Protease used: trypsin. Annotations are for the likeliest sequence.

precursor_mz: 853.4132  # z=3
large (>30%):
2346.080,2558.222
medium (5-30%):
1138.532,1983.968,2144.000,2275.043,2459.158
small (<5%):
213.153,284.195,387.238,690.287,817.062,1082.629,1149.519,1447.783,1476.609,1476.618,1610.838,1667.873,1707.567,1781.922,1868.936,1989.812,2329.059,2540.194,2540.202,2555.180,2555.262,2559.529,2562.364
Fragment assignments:
284.195  b3
690.287  b6
1082.629  y10
1447.783  y13
1476.618  b13
1610.838  y14
1667.873  y15
1781.922  y16
1868.936  y17
1983.968  y18
2144.000  y19
2275.043  y20
2329.059  y21-NH3
2346.080  y21
2459.158  y22
2558.222  prec
Hits: {"VIAMC[+57.0215]DSNGYIHDPNGINLDIVK": 0.99}
Molecular formula: C110H176N30O36S2; Calculated monoisotopic mass: 2557.2305 Da; Mass error: -5.0 ppm; Intensity explained: 87%; Cleavages seen: 11 of 22; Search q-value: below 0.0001; Neutral mass: 2557.218 Da; Stretches of unproven order: I11-D13, P14-K23